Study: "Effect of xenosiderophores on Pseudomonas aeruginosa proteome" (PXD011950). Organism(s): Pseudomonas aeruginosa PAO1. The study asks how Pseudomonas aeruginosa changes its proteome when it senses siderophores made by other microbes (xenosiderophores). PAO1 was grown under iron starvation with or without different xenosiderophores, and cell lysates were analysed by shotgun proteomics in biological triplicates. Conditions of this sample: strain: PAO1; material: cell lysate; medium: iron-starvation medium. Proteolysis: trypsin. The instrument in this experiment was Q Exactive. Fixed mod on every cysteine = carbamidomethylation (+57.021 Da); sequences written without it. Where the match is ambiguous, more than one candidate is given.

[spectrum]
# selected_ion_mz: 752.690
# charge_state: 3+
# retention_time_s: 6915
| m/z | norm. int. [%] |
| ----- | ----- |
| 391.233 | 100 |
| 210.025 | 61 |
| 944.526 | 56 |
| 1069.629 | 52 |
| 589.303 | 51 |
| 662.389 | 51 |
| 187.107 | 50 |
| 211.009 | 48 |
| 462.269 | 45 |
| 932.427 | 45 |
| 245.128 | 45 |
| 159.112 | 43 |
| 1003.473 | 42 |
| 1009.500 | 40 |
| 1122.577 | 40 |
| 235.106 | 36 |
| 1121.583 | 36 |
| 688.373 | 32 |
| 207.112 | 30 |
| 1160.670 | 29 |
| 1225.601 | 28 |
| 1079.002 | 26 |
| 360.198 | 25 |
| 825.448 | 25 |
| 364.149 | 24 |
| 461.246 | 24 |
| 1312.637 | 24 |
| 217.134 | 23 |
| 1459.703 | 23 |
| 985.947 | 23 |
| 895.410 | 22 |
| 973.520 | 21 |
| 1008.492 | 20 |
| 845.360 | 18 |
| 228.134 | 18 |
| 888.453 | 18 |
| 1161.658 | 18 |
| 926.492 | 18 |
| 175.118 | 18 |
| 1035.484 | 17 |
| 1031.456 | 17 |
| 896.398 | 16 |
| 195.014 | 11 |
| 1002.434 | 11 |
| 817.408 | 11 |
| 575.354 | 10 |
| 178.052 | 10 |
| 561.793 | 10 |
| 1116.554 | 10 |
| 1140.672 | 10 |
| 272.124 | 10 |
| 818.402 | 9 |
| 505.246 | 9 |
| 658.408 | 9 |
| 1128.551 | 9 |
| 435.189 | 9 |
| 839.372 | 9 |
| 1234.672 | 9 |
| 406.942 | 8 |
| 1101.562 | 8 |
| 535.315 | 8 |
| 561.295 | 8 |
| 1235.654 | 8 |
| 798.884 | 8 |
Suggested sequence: VSVDQMHFSPSDTYSIAPFK (almost certain, 99%)
Modified residues: none
Chemical formula: C102H150N24O32S
Residues whose order the peaks leave open: D4-M6, S11-D12, P18-K20
Ion assignments: a2 159.112 | b2 187.107 | SPS internal 272.124 | y3 391.233 | y4 462.269 | y5 575.354 | y6 662.389 | y14²⁺ 798.884 | y7 825.448 | y8 926.492 | y17²⁺ 985.947 | b9 1031.456 | y18²⁺ 1035.484 | y19²⁺ 1079.002 | y10 1128.551 | y11 1225.601 | y12 1312.637 | y13 1459.703